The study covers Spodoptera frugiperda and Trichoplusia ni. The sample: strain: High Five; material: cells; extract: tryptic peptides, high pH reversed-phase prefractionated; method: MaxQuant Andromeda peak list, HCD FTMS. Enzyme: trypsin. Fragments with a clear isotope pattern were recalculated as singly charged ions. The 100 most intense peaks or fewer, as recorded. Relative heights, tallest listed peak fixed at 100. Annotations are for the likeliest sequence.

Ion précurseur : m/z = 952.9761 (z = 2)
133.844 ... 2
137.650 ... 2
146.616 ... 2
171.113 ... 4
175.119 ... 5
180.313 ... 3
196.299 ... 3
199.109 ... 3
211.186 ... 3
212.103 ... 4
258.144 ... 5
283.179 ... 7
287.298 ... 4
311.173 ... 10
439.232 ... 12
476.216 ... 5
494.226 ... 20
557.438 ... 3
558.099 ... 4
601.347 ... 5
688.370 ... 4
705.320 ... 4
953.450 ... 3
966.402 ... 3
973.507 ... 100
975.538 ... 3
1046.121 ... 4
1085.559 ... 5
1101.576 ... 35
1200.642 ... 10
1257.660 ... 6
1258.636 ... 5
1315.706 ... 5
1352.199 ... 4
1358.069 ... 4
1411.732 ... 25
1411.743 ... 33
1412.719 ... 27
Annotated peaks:
ion	m/z
y1 +R	175.119
y5	601.347
y6 +S	688.370
y9 +PST	973.507
y10 +Q	1101.576
y11 +V	1200.642
y12 +G	1257.660
y14 +PG	1411.732
b5	494.226
b8 +PGG	705.320
b5-H2O	476.216
PT-CO internal	171.113
PT internal	199.109
PGG internal	212.103
PGGV internal	311.173
PGGVQ internal	439.232
Best hit: (pyro)-QPSPTPGGVQPSTSAQNLR
Match confidence: fairly high
Calculated mass: 1903.9388 Da; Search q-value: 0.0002; Organism: Trichoplusia ni; Residues whose order the peaks leave open: Q1-T5, P6-G7, P11-T13, A15-L18